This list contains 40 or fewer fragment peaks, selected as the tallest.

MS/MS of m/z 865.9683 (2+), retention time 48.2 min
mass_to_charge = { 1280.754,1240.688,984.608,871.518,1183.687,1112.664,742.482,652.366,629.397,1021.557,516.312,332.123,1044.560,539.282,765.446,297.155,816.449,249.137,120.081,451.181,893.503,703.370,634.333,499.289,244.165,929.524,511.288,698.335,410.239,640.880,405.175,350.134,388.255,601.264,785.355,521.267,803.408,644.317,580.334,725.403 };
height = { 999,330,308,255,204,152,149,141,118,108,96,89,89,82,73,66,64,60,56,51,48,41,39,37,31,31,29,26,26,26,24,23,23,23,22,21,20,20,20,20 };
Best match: DSFTPAQLELIQQLK - 99%
Calculated mass: 1729.9251 Da
Precursor mass error: -1.7 ppm
Backbone bonds with an ion: 9 of 14
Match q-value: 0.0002
Source protein: CRAL-TRIO domain-containing protein (PPAR00522_LOCUS22163, A0A7S0VLS0)
Order taken from the database: D1-F3, P5-A6, Q13-K15
Interpreted peaks: [(120.081, "imm. F"), (297.155, "int(PAQ)"), (332.123, "b3-H2O"), (350.134, "b3"), (388.255, "y3"), (410.239, "int(PAQL)"), (451.181, "b4"), (499.289, "y4-NH3"), (516.312, "y4"), (539.282, "int(PAQLE)"), (601.264, "b6-H2O"), (629.397, "y5"), (640.880, "y11 2+"), (652.366, "int(PAQLEL)"), (742.482, "y6"), (871.518, "y7"), (984.608, "y8"), (1112.664, "y9"), (1280.754, "y11")]

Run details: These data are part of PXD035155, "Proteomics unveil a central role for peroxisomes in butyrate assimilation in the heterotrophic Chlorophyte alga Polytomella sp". Taxonomy: Polytomella sp. SAG 198.80. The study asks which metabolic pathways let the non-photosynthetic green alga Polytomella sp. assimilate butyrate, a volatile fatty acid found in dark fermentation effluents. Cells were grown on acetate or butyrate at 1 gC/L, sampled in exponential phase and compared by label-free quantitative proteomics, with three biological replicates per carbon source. Experimental condition: strain: SAG 198.80; material: cells; medium: HAP medium with acetate (1 gC/L); time: exponential growth phase. The digestion used trypsin. Measured on Q Exactive HF.